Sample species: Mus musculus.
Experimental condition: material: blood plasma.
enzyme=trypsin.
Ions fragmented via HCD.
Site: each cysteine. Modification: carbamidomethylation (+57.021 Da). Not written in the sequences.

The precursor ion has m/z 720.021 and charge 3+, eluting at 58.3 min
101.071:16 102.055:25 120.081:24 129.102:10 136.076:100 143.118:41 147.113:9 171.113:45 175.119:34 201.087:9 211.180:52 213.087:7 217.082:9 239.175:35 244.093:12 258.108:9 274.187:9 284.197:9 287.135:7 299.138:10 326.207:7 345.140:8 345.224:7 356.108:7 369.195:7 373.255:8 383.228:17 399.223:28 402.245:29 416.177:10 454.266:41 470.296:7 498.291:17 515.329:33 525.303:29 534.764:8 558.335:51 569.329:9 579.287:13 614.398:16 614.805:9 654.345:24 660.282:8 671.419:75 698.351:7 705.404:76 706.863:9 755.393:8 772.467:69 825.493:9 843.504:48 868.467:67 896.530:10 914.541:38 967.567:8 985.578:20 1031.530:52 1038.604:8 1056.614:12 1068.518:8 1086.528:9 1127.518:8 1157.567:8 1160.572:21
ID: [+26.0157]-IVSGAAETDQEYYFGQVVR
Confidence: good, 85%
Other contenders: anything else (speculative, 15%)
Calculated monoisotopic mass: 2157.0378 Da
Share of listed intensity explained: 53%
Backbone bonds with an ion: 15 of 18
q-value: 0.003
Protein: Complement factor H (Cfh, P06909)
Protein positions: 157-175
Species: Mus musculus
Stretches of unproven order: I1-V2, D9-Q10, G15-Q16
Peak labels: 136.076: immonium Y, 705.404: y6, 868.467: y7, 211.180: a2, 1031.530: y8, 558.335: y5, 454.266: b5, 239.175: b2, 175.119: y1, 525.303: b6, 102.055: immonium E, 654.345: b7, 120.081: immonium F, 1160.572: y9, 383.228: b4, 101.071: immonium Q, 244.093: internal DQ, 201.087: internal AE, 217.082: internal TD, 274.187: y2, 258.108: internal QE, 1127.518: b11, 345.140: internal TDQ, 755.393: b8, 373.255: y3, 326.207: b3, 287.135: internal SGAA